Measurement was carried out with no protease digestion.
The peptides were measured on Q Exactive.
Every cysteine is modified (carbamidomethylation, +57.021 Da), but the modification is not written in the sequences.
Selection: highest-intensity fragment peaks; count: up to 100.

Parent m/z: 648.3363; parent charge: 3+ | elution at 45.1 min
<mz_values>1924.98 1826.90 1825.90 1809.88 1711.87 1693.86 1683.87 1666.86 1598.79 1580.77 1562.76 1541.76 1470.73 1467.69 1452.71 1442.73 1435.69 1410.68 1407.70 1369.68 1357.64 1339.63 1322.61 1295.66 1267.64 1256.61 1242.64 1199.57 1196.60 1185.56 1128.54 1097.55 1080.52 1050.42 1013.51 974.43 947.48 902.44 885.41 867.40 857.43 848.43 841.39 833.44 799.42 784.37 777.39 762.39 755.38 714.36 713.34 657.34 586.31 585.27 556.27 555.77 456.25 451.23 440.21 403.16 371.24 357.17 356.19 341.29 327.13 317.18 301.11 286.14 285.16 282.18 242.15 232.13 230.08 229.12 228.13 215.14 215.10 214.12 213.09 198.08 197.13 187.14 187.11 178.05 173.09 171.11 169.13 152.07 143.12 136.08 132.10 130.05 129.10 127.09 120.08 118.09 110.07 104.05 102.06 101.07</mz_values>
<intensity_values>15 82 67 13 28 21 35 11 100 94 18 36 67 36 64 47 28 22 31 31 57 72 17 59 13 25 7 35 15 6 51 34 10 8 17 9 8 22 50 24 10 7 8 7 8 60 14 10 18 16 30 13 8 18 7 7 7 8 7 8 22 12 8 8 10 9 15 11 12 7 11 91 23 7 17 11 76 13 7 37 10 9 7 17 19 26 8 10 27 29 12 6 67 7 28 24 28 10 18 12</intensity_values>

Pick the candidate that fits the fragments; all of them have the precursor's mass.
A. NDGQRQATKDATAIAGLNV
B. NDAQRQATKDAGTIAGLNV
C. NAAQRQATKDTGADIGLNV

Best fit: B

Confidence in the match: 99%
Annotated peaks: y1 +V (118.09) | y2 +N (232.13) | b2 +ND (230.08) | b3 +A (301.11) | b5 +QR (585.27) | b6 +Q (713.34) | b6^2+ (357.17) | b7 +A (784.37) | b8 +T (885.41) | b9 +K (1013.51) | b10 +D (1128.54) | b11 +A (1199.57) | b12 +G (1256.61) | b13 +T (1357.64) | b14 +I (1470.73) | b15 +A (1541.76) | b16 +G (1598.79) | b17 +L (1711.87) | b18 +N (1825.90) | y2-H2O (214.12) | y2-NH3 (215.10) | y5-NH3 (456.25) | b8-H2O (867.40) | b10-H2O^2+ (555.77) | b10-NH3^2+ (556.27) | b13-H2O (1339.63) | b14-H2O (1452.71) | b15-H2O^2+ (762.39) | b16-H2O (1580.77) | b17-H2O (1693.86) | a14 (1442.73) | a17 (1683.87) | GL-CO internal (143.12) | GL internal (171.11) | AT internal (173.09) | LN internal (228.13) | IAG internal (242.15) | GLN internal (285.16) | AGLN internal (356.19) | Q immonium (101.07) | b18 iso1 (1826.90)